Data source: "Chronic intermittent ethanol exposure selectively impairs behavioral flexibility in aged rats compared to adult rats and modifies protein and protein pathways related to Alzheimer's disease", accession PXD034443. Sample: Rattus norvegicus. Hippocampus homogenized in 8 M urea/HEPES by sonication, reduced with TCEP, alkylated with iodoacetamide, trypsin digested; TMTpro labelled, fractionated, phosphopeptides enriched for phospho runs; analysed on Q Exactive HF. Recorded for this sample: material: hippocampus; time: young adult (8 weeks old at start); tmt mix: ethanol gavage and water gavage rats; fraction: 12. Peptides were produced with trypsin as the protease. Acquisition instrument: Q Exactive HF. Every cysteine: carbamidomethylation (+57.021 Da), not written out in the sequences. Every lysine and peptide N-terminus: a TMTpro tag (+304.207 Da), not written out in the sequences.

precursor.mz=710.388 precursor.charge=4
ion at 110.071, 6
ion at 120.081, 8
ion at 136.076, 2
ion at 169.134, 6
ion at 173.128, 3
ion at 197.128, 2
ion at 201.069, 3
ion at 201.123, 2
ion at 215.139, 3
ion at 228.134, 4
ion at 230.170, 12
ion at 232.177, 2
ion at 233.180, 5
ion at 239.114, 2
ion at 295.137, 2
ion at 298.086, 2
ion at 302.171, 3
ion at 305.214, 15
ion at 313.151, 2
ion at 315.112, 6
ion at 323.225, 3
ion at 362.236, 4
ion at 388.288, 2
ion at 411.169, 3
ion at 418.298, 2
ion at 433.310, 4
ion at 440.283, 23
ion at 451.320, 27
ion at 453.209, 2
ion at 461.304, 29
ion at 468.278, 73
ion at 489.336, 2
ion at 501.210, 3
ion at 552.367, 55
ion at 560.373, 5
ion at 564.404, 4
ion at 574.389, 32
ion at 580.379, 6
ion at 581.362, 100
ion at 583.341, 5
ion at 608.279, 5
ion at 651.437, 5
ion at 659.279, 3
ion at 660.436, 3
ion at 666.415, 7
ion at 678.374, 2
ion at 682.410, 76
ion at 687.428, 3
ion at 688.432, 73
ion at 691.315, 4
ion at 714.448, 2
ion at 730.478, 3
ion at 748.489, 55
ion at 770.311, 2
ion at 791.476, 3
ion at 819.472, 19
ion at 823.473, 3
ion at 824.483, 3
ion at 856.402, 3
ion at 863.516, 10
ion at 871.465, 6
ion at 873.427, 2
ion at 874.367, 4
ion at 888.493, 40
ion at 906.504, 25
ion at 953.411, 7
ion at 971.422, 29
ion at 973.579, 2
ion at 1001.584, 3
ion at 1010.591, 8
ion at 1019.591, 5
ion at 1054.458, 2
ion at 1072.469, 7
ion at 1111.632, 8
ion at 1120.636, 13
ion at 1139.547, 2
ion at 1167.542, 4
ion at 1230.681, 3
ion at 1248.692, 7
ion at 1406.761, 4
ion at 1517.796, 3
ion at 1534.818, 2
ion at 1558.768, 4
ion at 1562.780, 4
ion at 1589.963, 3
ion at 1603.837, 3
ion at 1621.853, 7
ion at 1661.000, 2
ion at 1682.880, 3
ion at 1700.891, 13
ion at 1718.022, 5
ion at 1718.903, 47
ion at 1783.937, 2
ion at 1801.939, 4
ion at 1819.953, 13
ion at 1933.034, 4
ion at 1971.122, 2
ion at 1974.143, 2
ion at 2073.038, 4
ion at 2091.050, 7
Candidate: GVLNMSLTPSQGTHTFDPVTK [very strong]
Mods: only the fixed ones | Formula: C113[13C]14H206N28[15N]4O38S | Calculated monoisotopic mass: 2837.5243 Da | Matched intensity: 57% | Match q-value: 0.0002 | Protein: AP-3 complex subunit mu-2 (Ap3m2, P53678) | Position in protein: 317-337 | Species: Rattus norvegicus | Measured neutral mass: 2837.523 Da
Annotated peaks: 110.07 [imm H]; 120.08 [imm F]; 169.13 [int. PV-CO]; 173.13 [int. SL-CO]; 197.13 [int. PV]; 201.12 [int. SL]; 215.14 [int. LT]; 228.13 [int. LN]; 239.11 [int. TH]; 302.17 [int. SLT]; 305.21 [tag ion]; 313.15 [int. PSQ]; 362.24 [b1]; 433.31 [a2]; 451.32 [y1]; 461.30 [b2]; 501.21 [int. HTFD]; 552.37 [y2]; 574.39 [b3]; 608.28 [int. PSQGTH]; 651.44 [y3]; 660.44 [a4]; 688.43 [b4]; 730.48 [y4-H2O]; 748.49 [y4]; 791.48 [a5]; 819.47 [b5]; 863.52 [y5]; 888.49 [b6-H2O]; 906.50 [b6]; 1001.58 [b7-H2O]; 1010.59 [y6]; 1019.59 [b7]; 1111.63 [y7]; 1120.64 [b8]; 1230.68 [y8-H2O]; 1248.69 [y8]; 1406.76 [y10]; 1517.80 [y11-NH3]; 1534.82 [y11]; 1603.84 [y12-H2O]; 1621.85 [y12]; 1700.89 [y13-H2O]; 1718.90 [y13]; 1801.94 [y14-H2O]; 1819.95 [y14]; 1933.03 [y15]; 2073.04 [b17-H2O]; 2091.05 [b17]